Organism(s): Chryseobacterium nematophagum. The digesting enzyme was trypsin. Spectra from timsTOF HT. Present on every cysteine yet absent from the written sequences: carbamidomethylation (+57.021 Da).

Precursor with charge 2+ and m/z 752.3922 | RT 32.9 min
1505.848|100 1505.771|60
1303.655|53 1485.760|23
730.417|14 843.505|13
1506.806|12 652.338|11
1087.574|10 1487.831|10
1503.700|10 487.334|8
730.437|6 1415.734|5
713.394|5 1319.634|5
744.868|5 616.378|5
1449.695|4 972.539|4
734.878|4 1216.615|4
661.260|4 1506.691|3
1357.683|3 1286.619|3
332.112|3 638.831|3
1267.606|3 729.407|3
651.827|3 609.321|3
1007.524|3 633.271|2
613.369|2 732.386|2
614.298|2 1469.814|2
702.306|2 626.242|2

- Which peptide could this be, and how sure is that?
  SISEDEINEALRK 99%

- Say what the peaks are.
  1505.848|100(?) 1505.771|60(?)
1303.655|53(y11) 1485.760|23(?)
730.417|14(y6) 843.505|13(y7)
1506.806|12(?) 652.338|11(y11++)
1087.574|10(y9) 1487.831|10(?)
1503.700|10(?) 487.334|8(y4)
730.437|6(?) 1415.734|5(?)
713.394|5(y6-NH3) 1319.634|5(?)
744.868|5(?) 616.378|5(y5)
1449.695|4(?) 972.539|4(y8)
734.878|4(?) 1216.615|4(y10)
661.260|4(b6) 1506.691|3(?)
1357.683|3(b12) 1286.619|3(y11-NH3)
332.112|3(?) 638.831|3(?)
1267.606|3(?) 729.407|3(?)
651.827|3(?) 609.321|3(?)
1007.524|3(?) 633.271|2(a6)
613.369|2(?) 732.386|2(?)
614.298|2(?) 1469.814|2(?)
702.306|2(?) 626.242|2(?)

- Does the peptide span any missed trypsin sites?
  1 found, after R12.